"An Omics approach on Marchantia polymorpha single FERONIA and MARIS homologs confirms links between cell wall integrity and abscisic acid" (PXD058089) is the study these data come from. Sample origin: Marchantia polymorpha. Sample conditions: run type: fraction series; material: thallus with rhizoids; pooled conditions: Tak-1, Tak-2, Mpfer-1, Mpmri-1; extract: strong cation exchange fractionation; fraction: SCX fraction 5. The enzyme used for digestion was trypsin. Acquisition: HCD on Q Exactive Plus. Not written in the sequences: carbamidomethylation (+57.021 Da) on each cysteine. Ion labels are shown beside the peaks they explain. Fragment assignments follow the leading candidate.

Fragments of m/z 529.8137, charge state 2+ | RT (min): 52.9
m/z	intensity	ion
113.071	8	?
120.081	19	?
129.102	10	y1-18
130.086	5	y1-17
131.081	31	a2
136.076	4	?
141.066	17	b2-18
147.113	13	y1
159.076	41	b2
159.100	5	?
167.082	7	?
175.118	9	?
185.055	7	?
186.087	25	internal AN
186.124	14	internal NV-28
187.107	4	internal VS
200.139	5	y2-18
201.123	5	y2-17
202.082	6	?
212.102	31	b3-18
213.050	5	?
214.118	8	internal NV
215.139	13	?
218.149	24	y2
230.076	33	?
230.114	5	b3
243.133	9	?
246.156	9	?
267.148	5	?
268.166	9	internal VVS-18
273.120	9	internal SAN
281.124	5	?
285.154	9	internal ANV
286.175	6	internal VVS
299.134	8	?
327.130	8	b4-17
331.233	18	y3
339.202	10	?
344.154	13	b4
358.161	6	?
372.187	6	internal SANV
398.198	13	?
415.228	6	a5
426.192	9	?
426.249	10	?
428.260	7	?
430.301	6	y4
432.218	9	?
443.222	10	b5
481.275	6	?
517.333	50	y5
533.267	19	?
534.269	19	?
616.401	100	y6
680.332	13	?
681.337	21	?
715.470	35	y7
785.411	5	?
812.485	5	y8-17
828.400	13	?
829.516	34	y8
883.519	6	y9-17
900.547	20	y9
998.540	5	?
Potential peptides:
1) ASANVVSVIAK 99%
Chemical formula: C46H83N13O15 | Bonds covered: 9 of 10 | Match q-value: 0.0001 | Neutral mass: 1057.613 Da | Stretches of unproven order: A1-S2